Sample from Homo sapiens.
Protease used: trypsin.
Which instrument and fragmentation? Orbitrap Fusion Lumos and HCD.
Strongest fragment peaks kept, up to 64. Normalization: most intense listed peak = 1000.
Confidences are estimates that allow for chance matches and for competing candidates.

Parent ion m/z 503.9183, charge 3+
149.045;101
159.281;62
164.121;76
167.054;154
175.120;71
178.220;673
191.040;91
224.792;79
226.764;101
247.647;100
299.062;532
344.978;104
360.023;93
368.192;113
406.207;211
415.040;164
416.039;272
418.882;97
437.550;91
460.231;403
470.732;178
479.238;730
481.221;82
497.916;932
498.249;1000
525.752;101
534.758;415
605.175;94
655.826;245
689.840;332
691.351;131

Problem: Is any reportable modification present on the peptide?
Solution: Yes. Reportable: a diglycine remnant of ubiquitin on K3.

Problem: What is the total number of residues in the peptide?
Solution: Residue count: 11.

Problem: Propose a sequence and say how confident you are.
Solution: QAK(+114.04)QESTEYRR, 99%

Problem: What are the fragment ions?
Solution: 175.12 [y1], 247.65 [y3^2], 406.21 [y6^2], 470.73 [y7^2], 497.92 [prec-H2O^3], 498.25 [prec-NH3^3], 525.75 [y8-H2O^2], 534.76 [y8^2], 655.83 [y9^2], 691.35 [y10^2]

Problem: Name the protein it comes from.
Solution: Vimentin (VIM, P08670), residues 311 to 321.

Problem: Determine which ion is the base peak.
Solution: The annotation at m/z 498.249 is prec-NH3^3, which stands for the whole peptide after loss of ammonia.